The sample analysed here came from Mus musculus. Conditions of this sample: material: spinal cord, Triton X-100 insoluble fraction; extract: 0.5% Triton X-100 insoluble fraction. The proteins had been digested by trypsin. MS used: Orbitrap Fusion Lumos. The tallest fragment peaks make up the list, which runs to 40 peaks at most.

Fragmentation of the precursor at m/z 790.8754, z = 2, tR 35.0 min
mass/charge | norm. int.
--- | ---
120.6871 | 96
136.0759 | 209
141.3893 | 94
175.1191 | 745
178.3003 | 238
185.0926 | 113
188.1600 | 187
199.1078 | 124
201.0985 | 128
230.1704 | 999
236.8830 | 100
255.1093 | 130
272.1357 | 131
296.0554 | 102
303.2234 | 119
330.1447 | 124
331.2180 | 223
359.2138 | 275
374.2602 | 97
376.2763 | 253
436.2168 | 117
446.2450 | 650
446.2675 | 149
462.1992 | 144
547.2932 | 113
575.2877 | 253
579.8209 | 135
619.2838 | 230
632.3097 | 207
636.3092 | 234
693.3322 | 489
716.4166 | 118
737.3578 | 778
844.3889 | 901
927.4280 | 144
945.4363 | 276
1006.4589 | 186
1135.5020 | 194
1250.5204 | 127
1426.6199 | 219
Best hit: [TMT6plex]-TDEGPDTPSYNR
Confidence: secure
Competing matches: none
Modifications: a TMT 6/10/11-plex tag on the N-terminus
Formula: C63[13C]4H102N17[15N]O26
Calculated monoisotopic mass: 1579.7317 Da
Precursor mass error: +2.9 ppm
From protein: Centrosomal protein of 170 kDa (Cep170, Q6A065)
Protein's organism: Mus musculus
Fragment annotation:
136.0759 → immonium Y
175.1191 → y1
185.0926 → internal PS
199.1078 → internal TP
230.1704 → cleaved tag
272.1357 → y2-NH3
303.2234 → a1
331.2180 → b1
446.2450 → b2
462.1992 → internal PSYN
547.2932 → a3
575.2877 → b3
619.2838 → y5-NH3
632.3097 → b4
636.3092 → y5
737.3578 → y6
844.3889 → b6
927.4280 → b7-H2O
945.4363 → b7
1006.4589 → y9
1135.5020 → y10
1250.5204 → y11